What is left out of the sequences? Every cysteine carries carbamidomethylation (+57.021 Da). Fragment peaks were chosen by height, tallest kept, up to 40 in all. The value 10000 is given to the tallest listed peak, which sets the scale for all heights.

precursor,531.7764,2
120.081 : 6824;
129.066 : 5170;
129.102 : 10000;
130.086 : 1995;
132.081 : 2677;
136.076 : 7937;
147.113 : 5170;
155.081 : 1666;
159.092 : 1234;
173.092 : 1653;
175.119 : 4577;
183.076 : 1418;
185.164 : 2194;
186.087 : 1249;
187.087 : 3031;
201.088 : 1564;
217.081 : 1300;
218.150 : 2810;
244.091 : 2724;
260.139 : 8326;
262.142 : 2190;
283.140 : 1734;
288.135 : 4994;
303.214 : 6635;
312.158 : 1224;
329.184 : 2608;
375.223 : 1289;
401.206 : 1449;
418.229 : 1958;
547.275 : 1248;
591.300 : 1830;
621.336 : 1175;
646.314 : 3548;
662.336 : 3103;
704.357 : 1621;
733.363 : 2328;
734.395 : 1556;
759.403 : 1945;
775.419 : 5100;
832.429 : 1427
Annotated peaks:
m/z 147.113: y1
m/z 262.142: y2
m/z 375.223: y3
m/z 591.300: y5
m/z 662.336: y6
m/z 775.419: y7
m/z 288.135: b2
m/z 129.102: y1-H2O
m/z 130.086: y1-NH3
m/z 260.139: a2
m/z 401.206: int(LASE)
m/z 159.092: immonium W
Shortlist:
1. TWLASEIDK (99%)
Calculated monoisotopic mass: 1061.5393 Da | Mass error: -1.0 ppm | Bond coverage: 6 of 8 | Protein: Extra-cytoplasmic solute receptor protein (bug, Q1LGF8) | Protein positions: 377-385 | Species: Cupriavidus metallidurans

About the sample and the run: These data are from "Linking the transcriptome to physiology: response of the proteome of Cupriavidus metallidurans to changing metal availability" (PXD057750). This sample is of Cupriavidus metallidurans CH34 origin. Sample details: medium: Tris-buffered mineral salt medium with sodium gluconate. Proteins were digested with trypsin. MS instrument: Orbitrap Exploris 480 | fragmentation: HCD.